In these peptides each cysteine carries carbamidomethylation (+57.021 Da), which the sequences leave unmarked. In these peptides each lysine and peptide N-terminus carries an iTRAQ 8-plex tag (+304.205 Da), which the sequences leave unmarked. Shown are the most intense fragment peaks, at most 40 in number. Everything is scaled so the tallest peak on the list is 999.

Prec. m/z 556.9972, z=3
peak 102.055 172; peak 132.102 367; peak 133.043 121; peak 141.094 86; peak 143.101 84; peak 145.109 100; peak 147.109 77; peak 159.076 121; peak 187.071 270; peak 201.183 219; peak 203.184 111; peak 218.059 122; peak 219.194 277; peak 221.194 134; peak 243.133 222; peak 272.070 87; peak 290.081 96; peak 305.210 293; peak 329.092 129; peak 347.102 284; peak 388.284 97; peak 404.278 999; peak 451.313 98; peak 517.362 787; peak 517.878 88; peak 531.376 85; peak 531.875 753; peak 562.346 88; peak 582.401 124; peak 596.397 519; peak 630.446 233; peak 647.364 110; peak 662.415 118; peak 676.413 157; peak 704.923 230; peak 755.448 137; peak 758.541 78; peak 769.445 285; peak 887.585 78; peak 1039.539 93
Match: VIIKECGEL
Chance of being right: 99%
Formula: C60[13C]14H129N17[15N]2O21S
Theoretical neutral mass: 1667.9742 Da
Matched intensity: 75%
Cleavages seen: 8 of 8
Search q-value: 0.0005
From protein: Peptidyl-prolyl cis-trans isomerase (PHATRDRAFT_34933, B7FX39)
Protein positions: 156-164
Species: Phaeodactylum tricornutum
Measured neutral mass: 1667.970 Da
Residues whose order the peaks leave open: none
Matched peaks:
peak 102.055 172 = imm E; peak 132.102 367 = y1; peak 133.043 121 = imm C(cam); peak 141.094 86 = ?; peak 143.101 84 = ?; peak 145.109 100 = ?; peak 147.109 77 = ?; peak 159.076 121 = internal-GE-CO; peak 187.071 270 = internal-GE; peak 201.183 219 = ?; peak 203.184 111 = ?; peak 218.059 122 = internal-CG; peak 219.194 277 = ?; peak 221.194 134 = ?; peak 243.133 222 = y2-H2O; peak 272.070 87 = internal-EC-H2O; peak 290.081 96 = internal-EC; peak 305.210 293 = intact tag; peak 329.092 129 = internal-ECG-H2O; peak 347.102 284 = internal-ECG; peak 388.284 97 = ?; peak 404.278 999 = b1; peak 451.313 98 = ?; peak 517.362 787 = b2; peak 517.878 88 = ?; peak 531.376 85 = ?; peak 531.875 753 = b4^2; peak 562.346 88 = internal-KE; peak 582.401 124 = ?; peak 596.397 519 = b5^2; peak 630.446 233 = b3; peak 647.364 110 = ?; peak 662.415 118 = ?; peak 676.413 157 = b6^2; peak 704.923 230 = b7^2; peak 755.448 137 = ?; peak 758.541 78 = ?; peak 769.445 285 = b8^2; peak 887.585 78 = ?; peak 1039.539 93 = y6

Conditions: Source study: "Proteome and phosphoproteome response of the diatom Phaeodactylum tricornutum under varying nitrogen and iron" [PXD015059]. Organism: Phaeodactylum tricornutum. The sample: material: cells. Proteolysis: trypsin. The mass spectrometer used for acquisition was LTQ Orbitrap Velos.